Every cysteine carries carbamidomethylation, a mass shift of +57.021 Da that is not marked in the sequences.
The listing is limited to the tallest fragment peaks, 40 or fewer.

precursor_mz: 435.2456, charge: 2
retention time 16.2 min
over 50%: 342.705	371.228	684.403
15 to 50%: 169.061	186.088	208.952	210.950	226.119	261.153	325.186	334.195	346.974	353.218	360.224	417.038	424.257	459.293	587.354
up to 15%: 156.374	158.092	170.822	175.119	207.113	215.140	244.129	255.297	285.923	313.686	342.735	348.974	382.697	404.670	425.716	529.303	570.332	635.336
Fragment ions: y2+ +NK (261.15); y3+ +V (360.22); y4+ +V (459.29); y5+ +Q (587.35); y6+ +P (684.40); y6++ (342.71); b2+ +AN (186.09); y2-NH3+ (244.13); y5-NH3+ (570.33); y6-NH3++ (334.20); b2-NH3+ (169.06); a2+ (158.09); int(PQ) (226.12); int(PQV) (325.19); int(PQVV) (424.26)
Candidate peptides:
1) ANPQVVNK	99%
PTMs: none; Elemental formula: C37H64N12O12; Precursor mass error: -0.0 ppm; Intensity explained: 59%; Bonds covered: 5 of 7; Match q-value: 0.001

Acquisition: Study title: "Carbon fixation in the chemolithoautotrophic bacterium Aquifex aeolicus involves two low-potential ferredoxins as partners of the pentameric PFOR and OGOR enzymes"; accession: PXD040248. Organism: Aquifex aeolicus. Sample details: strain: VF5; material: cells; medium: SME mineral medium with thiosulfate under H2/CO2; time: late exponential phase; extract: total protein extract (5% SDS), S-Trap digestion. Enzyme: trypsin. Acquisition: HCD on Q Exactive.